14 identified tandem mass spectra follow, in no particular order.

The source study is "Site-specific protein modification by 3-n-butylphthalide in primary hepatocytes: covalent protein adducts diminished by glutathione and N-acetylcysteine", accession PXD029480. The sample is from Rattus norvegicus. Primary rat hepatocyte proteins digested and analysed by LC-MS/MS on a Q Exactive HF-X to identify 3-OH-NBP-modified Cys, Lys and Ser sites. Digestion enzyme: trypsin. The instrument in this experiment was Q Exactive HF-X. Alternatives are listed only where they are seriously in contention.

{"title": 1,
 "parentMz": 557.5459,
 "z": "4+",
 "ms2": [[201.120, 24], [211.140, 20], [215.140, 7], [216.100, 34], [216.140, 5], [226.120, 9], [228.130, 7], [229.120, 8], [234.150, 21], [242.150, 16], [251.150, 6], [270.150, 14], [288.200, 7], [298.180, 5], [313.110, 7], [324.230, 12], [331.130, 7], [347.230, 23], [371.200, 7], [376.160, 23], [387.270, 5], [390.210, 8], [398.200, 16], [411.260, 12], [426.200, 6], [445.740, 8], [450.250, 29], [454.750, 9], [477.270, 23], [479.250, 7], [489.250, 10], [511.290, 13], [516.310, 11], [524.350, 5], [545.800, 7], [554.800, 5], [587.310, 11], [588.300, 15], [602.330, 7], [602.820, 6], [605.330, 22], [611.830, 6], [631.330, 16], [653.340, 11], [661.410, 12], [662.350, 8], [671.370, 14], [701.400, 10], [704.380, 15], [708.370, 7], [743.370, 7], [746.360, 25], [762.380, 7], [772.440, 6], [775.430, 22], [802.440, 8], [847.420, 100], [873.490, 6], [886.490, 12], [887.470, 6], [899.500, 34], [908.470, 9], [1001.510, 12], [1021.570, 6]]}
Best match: KEEALHSIISNTEAVQGSVSK
Confidence in the match: almost certain
Also possible: none in contention
Modified residues: none | Mass error: +2.4 ppm | Protein match: Heat shock protein 75 kDa, mitochondrial (Trap1, Q5XHZ0) | Protein's organism: Rattus norvegicus | Measured neutral mass: 2226.154 Da
Labelled peaks:
477.27: y5
775.43: y8
605.33: y6
398.20: b7²⁺
588.30: y6-NH3
704.38: y7
511.29: b9²⁺
587.31: y6-H2O
653.34: b12-H2O²⁺
908.47: b8
454.75: b8²⁺
445.74: b8-H2O²⁺
662.35: b12²⁺
545.80: b10-H2O²⁺
708.37: b6
762.38: b14²⁺
611.83: b11²⁺
602.82: b11-H2O²⁺
1021.57: b9
554.80: b10²⁺

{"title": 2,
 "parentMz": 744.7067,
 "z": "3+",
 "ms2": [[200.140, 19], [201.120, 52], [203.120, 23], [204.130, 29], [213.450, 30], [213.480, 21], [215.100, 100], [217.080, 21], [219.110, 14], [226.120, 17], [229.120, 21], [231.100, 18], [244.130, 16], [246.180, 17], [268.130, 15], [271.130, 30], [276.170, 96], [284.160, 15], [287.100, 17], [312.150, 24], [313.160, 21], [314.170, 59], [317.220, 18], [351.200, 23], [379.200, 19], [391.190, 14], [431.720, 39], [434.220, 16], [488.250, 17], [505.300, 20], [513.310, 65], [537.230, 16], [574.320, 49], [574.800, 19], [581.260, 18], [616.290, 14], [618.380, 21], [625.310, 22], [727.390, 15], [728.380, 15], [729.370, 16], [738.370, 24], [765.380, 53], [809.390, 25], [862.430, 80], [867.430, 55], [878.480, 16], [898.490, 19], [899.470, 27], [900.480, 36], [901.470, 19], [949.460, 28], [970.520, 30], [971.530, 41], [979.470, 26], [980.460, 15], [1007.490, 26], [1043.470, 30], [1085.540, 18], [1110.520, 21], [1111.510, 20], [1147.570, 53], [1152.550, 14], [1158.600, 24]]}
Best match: AFPDKFHLEPTSPPTTDGFK
Confidence in the match: highly likely
Also possible: none in contention
Modified residues: none | Mass error: +3.8 ppm | Protein match: Glycogen [starch] synthase, liver (Gys2, P17625) | Protein's organism: Rattus norvegicus | Measured neutral mass: 2231.098 Da
Labelled peaks:
276.17: y2-H2O
862.43: y8
765.38: y7
1147.57: y11
431.72: y8²⁺
949.46: y9
1007.49: y18²⁺
351.20: y3
901.47: y16²⁺
1085.54: b9
219.11: b2

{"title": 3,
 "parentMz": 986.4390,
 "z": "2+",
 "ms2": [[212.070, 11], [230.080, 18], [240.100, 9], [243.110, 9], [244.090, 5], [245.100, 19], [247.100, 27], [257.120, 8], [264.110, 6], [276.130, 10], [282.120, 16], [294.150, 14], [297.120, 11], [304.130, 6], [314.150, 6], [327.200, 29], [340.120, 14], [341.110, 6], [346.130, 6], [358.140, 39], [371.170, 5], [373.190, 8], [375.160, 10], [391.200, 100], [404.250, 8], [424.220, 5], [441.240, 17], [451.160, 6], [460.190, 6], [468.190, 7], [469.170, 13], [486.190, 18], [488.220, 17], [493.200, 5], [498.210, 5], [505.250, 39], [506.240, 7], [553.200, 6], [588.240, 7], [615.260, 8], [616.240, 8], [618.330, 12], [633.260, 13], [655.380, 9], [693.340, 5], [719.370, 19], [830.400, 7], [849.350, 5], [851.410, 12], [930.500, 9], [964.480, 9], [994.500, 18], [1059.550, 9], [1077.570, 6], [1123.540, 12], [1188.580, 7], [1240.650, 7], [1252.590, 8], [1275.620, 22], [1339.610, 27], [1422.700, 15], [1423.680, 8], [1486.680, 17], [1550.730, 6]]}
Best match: DGGQQFSEEFQTLNPM(ox)K
Confidence in the match: almost certain
Also possible: none in contention
Modified residues: oxidation on M16 | Mass error: -2.3 ppm | Protein match: Maleylacetoacetate isomerase (Gstz1, P57113) | Protein's organism: Rattus norvegicus | Measured neutral mass: 1970.863 Da
Labelled peaks:
391.20: y3
505.25: y4
358.14: b4
327.20: y3-CH4SO
1339.61: y11
1275.62: y11-CH4SO
719.37: y6
994.50: y8
486.19: b5
230.08: b3
1486.68: y12
488.22: y4-NH3
294.15: y2
340.12: b4-H2O
633.26: b6
469.17: b5-NH3
618.33: y5
1123.54: y9
212.07: b3-H2O
655.38: y6-CH4SO
930.50: y8-CH4SO
243.11: int(GGQ)
1059.55: y9-CH4SO
1252.59: y10
616.24: b6-NH3
615.26: b6-H2O
373.19: y3-H2O
830.40: y7-NH3
468.19: b5-H2O
1188.58: y10-CH4SO
341.11: b4-NH3
849.35: b8

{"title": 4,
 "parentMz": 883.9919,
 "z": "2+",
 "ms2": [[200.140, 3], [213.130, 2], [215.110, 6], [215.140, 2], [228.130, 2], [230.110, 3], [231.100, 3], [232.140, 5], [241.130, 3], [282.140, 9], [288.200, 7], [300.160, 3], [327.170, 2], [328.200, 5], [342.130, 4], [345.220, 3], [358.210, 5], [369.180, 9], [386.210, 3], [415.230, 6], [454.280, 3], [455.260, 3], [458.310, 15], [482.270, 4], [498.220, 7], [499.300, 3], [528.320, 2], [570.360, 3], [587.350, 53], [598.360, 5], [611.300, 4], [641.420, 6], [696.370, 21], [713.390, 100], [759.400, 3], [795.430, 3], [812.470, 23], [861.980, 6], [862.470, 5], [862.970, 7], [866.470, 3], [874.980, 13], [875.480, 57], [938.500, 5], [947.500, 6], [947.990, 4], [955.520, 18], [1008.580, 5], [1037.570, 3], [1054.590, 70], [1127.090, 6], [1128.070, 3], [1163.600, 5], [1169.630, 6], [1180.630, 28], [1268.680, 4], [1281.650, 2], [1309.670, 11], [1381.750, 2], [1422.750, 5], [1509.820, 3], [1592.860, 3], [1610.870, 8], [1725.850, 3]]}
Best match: RTGAIVDVPVGDELLGR
Confidence in the match: almost certain
Also possible: none in contention
Modified residues: none | Mass error: +0.3 ppm | Measured neutral mass: 1765.969 Da
Labelled peaks:
713.39: b7
1054.59: y10
875.48: prec-NH3²⁺
587.35: y5
1180.63: b12
812.47: b8
696.37: b7-NH3
955.52: y9
458.31: y4
874.98: prec-H2O²⁺
1309.67: b13
1610.87: y16
498.22: int(PVGDE)
1169.63: y11
215.11: y2-NH3
1008.58: b10
232.14: y2
328.20: y3-NH3
938.50: y9-NH3
1422.75: b14
598.36: b6
1163.60: b12-NH3
1268.68: y12
482.27: b5-NH3
611.30: int(PVGDEL)
795.43: b8-NH3
1509.82: y15
1592.86: b16
455.26: b9²⁺
759.40: y7
499.30: b5
1037.57: y10-NH3
386.21: b4
345.22: y3
241.13: b2-NH3
1381.75: y13

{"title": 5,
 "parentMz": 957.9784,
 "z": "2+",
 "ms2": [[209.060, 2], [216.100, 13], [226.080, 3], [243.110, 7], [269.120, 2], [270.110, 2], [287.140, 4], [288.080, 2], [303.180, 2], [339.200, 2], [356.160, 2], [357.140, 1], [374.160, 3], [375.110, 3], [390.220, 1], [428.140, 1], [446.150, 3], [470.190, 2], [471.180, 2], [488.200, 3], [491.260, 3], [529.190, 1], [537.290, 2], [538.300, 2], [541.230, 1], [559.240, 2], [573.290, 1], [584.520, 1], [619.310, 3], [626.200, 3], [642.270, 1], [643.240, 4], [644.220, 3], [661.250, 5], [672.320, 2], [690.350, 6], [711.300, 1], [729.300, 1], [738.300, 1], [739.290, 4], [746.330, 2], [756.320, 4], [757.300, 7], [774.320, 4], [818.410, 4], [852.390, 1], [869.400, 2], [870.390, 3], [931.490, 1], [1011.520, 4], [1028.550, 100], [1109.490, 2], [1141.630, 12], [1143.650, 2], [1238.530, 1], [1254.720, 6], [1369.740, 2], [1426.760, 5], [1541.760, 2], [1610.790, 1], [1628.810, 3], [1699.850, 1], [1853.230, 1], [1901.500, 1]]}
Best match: NTASDGDLIPLQAQSTQR
Confidence in the match: almost certain
Also possible: none in contention
Modified residues: none | Mass error: -1.1 ppm | Protein match: Transducin beta-like protein 3 (Tbl3, Q5U2W5) | Protein's organism: Rattus norvegicus | Measured neutral mass: 1913.942 Da
Labelled peaks:
1028.55: y9
216.10: b2
1141.63: y10
757.30: b8-NH3
690.35: y6
1254.72: y11
661.25: b7
1426.76: y13
1011.52: y9-NH3
756.32: b8-H2O
818.41: y7
287.14: b3
774.32: b8
643.24: b7-H2O
619.31: y5
491.26: y4
1628.81: y15
374.16: b4
644.22: b7-NH3
870.39: b9-NH3
471.18: b5-H2O
269.12: b3-H2O
746.33: a8
538.30: int(PLQAQ)
1369.74: y12
339.20: int(PLQ)
356.16: b4-H2O
869.40: b9-H2O
288.08: int(DGD)
270.11: b3-NH3
303.18: y2
931.49: y8
357.14: b4-NH3
1610.79: y15-H2O
529.19: b6-NH3
1699.85: y16

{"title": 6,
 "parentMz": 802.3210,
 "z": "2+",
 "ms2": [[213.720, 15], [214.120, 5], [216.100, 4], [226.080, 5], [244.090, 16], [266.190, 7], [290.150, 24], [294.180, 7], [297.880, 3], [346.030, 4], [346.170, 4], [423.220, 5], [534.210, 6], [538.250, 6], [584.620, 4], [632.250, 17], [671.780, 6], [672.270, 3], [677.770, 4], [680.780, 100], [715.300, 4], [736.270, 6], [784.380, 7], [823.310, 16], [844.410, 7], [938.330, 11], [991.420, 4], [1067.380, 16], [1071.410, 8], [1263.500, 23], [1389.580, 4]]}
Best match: ENPPVEDSSDEDDR
Confidence in the match: almost certain
Also possible: none in contention
Modified residues: none | Mass error: -0.4 ppm | Protein match: dolichyl-diphosphooligosaccharide--protein glycotransferase (Stt3b, A0ABK0L9F4) | Protein's organism: Rattus norvegicus | Measured neutral mass: 1602.627 Da
Labelled peaks:
680.78: y12²⁺
290.15: y2
1263.50: y11
632.25: y11²⁺
244.09: b2
823.31: y7
1067.38: y9
938.33: y8
294.18: int(PPV)
538.25: int(PPVED)
534.21: y4
671.78: y12-H2O²⁺
736.27: y6
226.08: b2-H2O
423.22: int(PPVE)
216.10: a2
672.27: y12-NH3²⁺

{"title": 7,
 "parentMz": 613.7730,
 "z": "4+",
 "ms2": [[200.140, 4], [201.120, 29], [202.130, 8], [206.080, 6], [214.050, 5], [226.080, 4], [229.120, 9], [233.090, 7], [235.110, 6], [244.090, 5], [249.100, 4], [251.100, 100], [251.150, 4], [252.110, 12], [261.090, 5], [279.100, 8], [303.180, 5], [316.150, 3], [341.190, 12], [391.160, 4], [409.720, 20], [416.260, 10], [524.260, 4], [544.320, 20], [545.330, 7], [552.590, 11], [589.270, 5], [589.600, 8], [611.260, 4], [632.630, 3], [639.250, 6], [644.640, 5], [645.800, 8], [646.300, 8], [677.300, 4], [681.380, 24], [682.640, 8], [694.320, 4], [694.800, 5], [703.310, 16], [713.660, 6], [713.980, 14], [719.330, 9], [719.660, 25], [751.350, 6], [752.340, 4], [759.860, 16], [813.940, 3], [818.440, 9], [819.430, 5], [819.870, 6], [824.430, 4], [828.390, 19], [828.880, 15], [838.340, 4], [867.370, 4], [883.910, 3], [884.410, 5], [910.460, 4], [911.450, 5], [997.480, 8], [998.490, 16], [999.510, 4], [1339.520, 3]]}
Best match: DYQDFQHLDNENDHHQLQR
Confidence in the match: almost certain
Also possible: none in contention
Modified residues: none | Mass error: +1.7 ppm | Protein match: Asialoglycoprotein receptor 1 (Asgr1, P02706) | Protein's organism: Rattus norvegicus | Measured neutral mass: 2451.063 Da
Labelled peaks:
251.10: a2
681.38: y5
544.32: y4
409.72: y6²⁺
828.39: y13²⁺
703.31: y11²⁺
759.86: y12²⁺
341.19: y5²⁺
552.59: y13³⁺
416.26: y3
818.44: y6
229.12: int(LD)
682.64: y16³⁺
646.30: y10²⁺ 13C
279.10: b2
645.80: y10²⁺
751.35: y12-NH3²⁺
819.87: y13-NH3²⁺
884.41: y14-NH3²⁺ 13C
694.80: y11-NH3²⁺
303.18: y2
261.09: b2-H2O
391.16: int(QDF)
524.26: y8²⁺
251.15: int(HL)
694.32: y11-H2O²⁺
883.91: y14-NH3²⁺

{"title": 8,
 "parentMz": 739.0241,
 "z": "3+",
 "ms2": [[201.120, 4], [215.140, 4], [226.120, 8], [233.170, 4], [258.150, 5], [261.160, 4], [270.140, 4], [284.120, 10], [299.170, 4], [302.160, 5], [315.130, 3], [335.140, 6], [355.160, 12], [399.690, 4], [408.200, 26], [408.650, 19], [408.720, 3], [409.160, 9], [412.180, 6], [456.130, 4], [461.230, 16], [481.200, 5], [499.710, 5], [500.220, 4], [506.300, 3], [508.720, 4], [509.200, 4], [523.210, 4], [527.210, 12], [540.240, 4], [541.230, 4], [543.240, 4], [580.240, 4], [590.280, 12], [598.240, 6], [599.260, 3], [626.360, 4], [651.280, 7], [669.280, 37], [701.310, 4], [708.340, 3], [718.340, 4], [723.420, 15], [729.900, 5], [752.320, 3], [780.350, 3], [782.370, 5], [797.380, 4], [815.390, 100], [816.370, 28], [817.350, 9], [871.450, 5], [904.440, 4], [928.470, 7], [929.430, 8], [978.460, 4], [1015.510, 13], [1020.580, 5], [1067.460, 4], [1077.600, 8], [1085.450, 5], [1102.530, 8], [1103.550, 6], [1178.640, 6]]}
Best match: AIPGEAGDAAM(ox)LSSLPQEGQEK
Confidence in the match: highly likely
Also possible: none in contention
Modified residues: oxidation on M11 | Mass error: +1.4 ppm | Protein match: Regulator of microtubule dynamics protein 3 (Rmdn3, Q66H15) | Protein's organism: Rattus norvegicus | Measured neutral mass: 2214.050 Da
Labelled peaks:
815.39: y7
408.20: y7²⁺
461.23: y4
1015.51: y9
590.28: y5
527.21: int(PGEAGD)
355.16: int(PQE)
1102.53: y10
928.47: y8
782.37: b9
701.31: y6-NH3
540.24: int(PQEGQ)
399.69: y7-NH3²⁺
797.38: y7-H2O
718.34: y6
315.13: int(QEG)
708.34: y13-H2O²⁺

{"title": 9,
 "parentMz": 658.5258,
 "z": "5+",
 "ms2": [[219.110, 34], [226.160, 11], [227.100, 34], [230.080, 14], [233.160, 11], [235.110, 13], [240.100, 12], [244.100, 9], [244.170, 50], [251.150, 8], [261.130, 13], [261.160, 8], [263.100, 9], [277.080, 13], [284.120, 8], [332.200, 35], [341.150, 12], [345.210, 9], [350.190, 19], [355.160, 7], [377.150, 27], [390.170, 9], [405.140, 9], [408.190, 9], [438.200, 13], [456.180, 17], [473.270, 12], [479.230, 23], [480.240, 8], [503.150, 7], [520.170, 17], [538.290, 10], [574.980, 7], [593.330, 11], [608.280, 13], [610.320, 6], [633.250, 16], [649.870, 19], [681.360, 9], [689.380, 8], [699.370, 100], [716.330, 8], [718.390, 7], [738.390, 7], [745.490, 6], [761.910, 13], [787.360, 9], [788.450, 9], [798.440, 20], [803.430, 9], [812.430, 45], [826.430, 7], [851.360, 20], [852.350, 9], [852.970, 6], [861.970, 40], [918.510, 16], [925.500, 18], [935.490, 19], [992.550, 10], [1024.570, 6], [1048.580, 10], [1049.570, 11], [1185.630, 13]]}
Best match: AFLM(ox)EQDPENDFLVTSHIHLHVPEGATPK
Confidence in the match: almost certain
Also possible: none in contention
Modified residues: oxidation on M4 | Mass error: +0.2 ppm | Protein match: Lon protease homolog, mitochondrial (Lonp1, Q924S5) | Protein's organism: Rattus norvegicus | Measured neutral mass: 3287.593 Da
Labelled peaks:
699.37: y7
244.17: y2
812.43: y15²⁺
861.97: y16²⁺
332.20: b3
219.11: b2
479.23: b4
851.36: b7
798.44: y8
350.19: y7²⁺
649.87: y12²⁺
935.49: y9
520.17: int(M(ox)EQD)
918.51: y17²⁺
1185.63: y11
608.28: b5
761.91: y14²⁺
473.27: y5
1049.57: y19²⁺
593.33: y11²⁺
1048.58: y10
803.43: y15-H2O²⁺
345.21: y3
390.17: int(LM(ox)E)
787.36: b7-CH4SO
681.36: y7-H2O
251.15: int(HI)
261.16: int(FL)
716.33: int(PENDFL)
355.16: int(PEGA)
718.39: y13²⁺
574.98: y16³⁺
852.97: y16-H2O²⁺

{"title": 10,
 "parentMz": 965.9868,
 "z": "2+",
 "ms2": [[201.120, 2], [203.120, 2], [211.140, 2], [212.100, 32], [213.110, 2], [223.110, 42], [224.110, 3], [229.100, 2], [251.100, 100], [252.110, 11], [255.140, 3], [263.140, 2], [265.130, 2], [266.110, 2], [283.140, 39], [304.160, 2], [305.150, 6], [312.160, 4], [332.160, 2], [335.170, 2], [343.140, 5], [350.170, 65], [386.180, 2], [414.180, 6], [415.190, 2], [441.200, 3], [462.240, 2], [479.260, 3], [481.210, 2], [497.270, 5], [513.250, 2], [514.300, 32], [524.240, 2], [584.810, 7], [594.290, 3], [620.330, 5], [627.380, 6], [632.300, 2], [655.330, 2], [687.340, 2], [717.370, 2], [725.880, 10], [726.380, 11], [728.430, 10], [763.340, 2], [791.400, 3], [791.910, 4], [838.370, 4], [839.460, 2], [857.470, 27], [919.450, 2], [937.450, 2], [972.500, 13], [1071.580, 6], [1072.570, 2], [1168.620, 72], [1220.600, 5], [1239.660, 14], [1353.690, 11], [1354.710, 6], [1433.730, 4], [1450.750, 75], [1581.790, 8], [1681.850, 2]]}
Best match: SYVMPNAPVDETLPLER
Confidence in the match: almost certain
Also possible: none in contention
Modified residues: none | Mass error: +4.4 ppm | Protein match: Endonuclease (Endog, A6JTV7) | Protein's organism: Rattus norvegicus | Measured neutral mass: 1929.959 Da
Labelled peaks:
251.10: b2
1450.75: y13
1168.62: y10
350.17: b3
223.11: a2
283.14: int(PNA)
514.30: y4
857.47: y7
1239.66: y11
972.50: y8
726.38: y13²⁺ 13C
1353.69: y12
725.88: y13²⁺
728.43: y6
1581.79: y14
584.81: y10²⁺
414.18: int(MPNA)
627.38: y5
1071.58: y9
343.14: int(MPN)
620.33: y11²⁺
497.27: y4-NH3
1433.73: y13-NH3
594.29: int(PNAPVD)
441.20: int(PVDE)
479.26: int(PNAPV)
791.40: y14²⁺
481.21: b4
717.37: y13-NH3²⁺
839.46: y7-H2O
332.16: b3-H2O
229.10: int(MP)
304.16: y2
763.34: b7
263.14: int(YV)
655.33: int(PVDETL)

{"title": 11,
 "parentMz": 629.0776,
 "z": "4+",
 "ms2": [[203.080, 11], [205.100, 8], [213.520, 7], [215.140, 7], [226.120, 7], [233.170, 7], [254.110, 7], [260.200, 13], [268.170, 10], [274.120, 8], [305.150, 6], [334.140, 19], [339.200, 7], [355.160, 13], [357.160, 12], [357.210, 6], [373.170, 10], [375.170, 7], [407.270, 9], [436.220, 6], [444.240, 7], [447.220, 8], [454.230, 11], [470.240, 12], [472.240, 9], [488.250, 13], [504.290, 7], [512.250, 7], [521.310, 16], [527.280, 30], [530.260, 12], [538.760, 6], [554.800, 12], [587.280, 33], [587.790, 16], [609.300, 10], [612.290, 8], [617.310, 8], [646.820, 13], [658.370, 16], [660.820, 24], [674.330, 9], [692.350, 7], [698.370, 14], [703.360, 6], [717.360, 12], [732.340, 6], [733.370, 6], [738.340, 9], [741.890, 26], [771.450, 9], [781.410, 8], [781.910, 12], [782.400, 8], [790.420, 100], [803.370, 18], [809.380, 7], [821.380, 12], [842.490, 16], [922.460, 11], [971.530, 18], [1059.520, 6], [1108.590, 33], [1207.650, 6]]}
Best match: MAATLFGEIPSSTVHEALHNFLK
Confidence in the match: almost certain
Also possible: none in contention
Modified residues: none | Mass error: +1.1 ppm | Measured neutral mass: 2512.281 Da
Labelled peaks:
790.42: y14²⁺
1108.59: y9
527.28: y14³⁺
741.89: y13²⁺
334.14: int(FGE)
803.37: b8-H2O
971.53: y8
658.37: y5
842.49: y7
521.31: y4
698.37: y12²⁺
260.20: y2
488.25: b5
781.91: y14-NH3²⁺
821.38: b8
554.80: y9²⁺
470.24: b5-H2O
357.16: b4-H2O
373.17: int(PSST)
609.30: int(PSSTVH)
674.33: b7-H2O
472.24: int(PSSTV)
407.27: y3
771.45: y6
781.41: y14-H2O²⁺
274.12: b3
617.31: b6-H2O
375.17: b4
215.14: int(TL)
692.35: b7
504.29: y4-NH3
1207.65: y10
733.37: y13-NH3²⁺

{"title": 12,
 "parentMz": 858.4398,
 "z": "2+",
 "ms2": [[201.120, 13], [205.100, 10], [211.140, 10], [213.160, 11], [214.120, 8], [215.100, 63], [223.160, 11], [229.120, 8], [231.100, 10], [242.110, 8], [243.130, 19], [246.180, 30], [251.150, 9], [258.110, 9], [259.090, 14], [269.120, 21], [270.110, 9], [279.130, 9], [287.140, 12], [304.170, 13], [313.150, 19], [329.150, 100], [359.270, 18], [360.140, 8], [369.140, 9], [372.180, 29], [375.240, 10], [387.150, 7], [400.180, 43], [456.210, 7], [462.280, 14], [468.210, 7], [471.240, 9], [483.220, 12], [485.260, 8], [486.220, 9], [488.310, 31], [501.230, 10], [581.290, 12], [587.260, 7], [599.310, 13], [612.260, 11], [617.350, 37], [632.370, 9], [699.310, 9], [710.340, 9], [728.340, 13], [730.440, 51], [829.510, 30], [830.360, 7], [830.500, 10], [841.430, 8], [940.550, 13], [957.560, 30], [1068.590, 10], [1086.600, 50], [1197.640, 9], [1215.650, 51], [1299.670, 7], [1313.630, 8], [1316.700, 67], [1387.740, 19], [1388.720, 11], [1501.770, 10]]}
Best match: DVNATEEQVLEEIVK
Confidence in the match: almost certain
Also possible: none in contention
Modified residues: none | Mass error: +1.5 ppm | Protein match: Acyl-CoA synthetase short-chain family member 3, mitochondrial (Acss3, A0A0G2K047) | Protein's organism: Rattus norvegicus | Measured neutral mass: 1714.865 Da
Labelled peaks:
329.15: b3
1316.70: y11
215.10: b2
1215.65: y10
730.44: y6
1086.60: y9
400.18: b4
617.35: y5
488.31: y4
829.51: y7
246.18: y2
957.56: y8
372.18: int(LEE)
1387.74: y12
359.27: y3
599.31: y10-H2O²⁺
940.55: y8-NH3
483.22: b5-H2O
612.26: b6-H2O
213.16: int(VL)
1501.77: y13
501.23: b5
231.10: int(TE)
1068.59: y9-H2O
258.11: int(EQ)
486.22: int(EEQV)
1197.64: y10-H2O
369.14: int(EEQ-H2O)
214.12: int(VN)
360.14: int(TEE)
485.26: int(LEEI)
387.15: int(EEQ)
1299.67: y11-NH3

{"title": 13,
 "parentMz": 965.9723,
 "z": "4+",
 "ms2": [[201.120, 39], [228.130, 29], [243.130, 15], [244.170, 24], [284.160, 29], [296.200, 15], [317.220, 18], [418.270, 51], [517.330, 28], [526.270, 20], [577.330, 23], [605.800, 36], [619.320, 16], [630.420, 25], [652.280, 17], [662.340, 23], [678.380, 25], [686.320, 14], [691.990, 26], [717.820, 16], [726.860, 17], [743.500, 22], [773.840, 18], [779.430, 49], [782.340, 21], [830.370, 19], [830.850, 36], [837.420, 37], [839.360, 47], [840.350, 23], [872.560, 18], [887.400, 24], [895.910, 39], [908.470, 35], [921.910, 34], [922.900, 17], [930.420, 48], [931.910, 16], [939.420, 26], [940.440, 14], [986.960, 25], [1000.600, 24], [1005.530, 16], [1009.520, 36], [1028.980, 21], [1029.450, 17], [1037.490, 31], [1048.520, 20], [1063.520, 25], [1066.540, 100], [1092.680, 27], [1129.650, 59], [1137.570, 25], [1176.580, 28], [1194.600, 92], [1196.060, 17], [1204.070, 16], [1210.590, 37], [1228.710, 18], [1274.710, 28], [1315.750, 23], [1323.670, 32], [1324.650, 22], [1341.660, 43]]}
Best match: QENHNPHSEFTLENLSITVTDLFGAGTETTSTTLR
Confidence in the match: highly likely
Also possible: none in contention
Modified residues: none | Mass error: +2.6 ppm | Measured neutral mass: 3859.860 Da
Labelled peaks:
1066.54: y10
1194.60: y12
779.43: y7
930.42: b16-H2O²⁺
839.36: b14²⁺
1341.66: y13
895.91: b15²⁺
1009.52: y9
830.85: b14-NH3²⁺
908.47: y8
1323.67: y13-H2O
1037.49: b18-H2O²⁺
1176.58: y12-H2O
939.42: b16²⁺
678.38: y6
986.96: b17-H2O²⁺
1137.57: y11
887.40: b15-NH3²⁺
840.35: b7-NH3
577.33: y5
662.34: y13-H2O²⁺
1324.65: y13-NH3
782.34: b13²⁺
1048.52: y10-H2O
830.37: b14-H2O²⁺
773.84: b13-NH3²⁺
652.28: b11-H2O²⁺
1204.07: b21²⁺
717.82: b12²⁺

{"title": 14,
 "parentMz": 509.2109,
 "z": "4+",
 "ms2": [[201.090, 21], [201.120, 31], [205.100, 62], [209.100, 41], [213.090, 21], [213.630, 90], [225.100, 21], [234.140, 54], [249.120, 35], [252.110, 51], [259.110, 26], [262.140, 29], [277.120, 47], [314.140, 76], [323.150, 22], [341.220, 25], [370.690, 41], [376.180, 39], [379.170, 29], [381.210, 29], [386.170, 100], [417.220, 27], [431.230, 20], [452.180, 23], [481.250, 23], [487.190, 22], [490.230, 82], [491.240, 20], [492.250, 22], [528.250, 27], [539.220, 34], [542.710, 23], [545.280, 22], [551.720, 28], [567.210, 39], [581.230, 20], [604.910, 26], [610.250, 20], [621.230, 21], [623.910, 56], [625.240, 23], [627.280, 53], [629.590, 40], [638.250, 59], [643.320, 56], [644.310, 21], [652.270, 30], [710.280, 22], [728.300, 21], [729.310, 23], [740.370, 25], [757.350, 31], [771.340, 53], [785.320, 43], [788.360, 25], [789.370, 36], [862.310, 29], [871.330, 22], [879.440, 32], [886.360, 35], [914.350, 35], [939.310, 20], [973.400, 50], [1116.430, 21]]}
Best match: FGEENHAFESDGSHNNDK
Confidence in the match: almost certain
Also possible: none in contention
Modified residues: none | Mass error: -0.1 ppm | Measured neutral mass: 2032.814 Da
Labelled peaks:
386.17: y7²⁺
490.23: y4
314.14: y5²⁺
205.10: b2
627.28: y5
771.34: y7
973.40: y9
785.32: b7
629.59: y17³⁺
376.18: y3
886.36: y8
652.27: y12-NH3²⁺
262.14: y2
551.72: y10²⁺
542.71: y10-H2O²⁺
729.31: y13²⁺
610.25: y5-NH3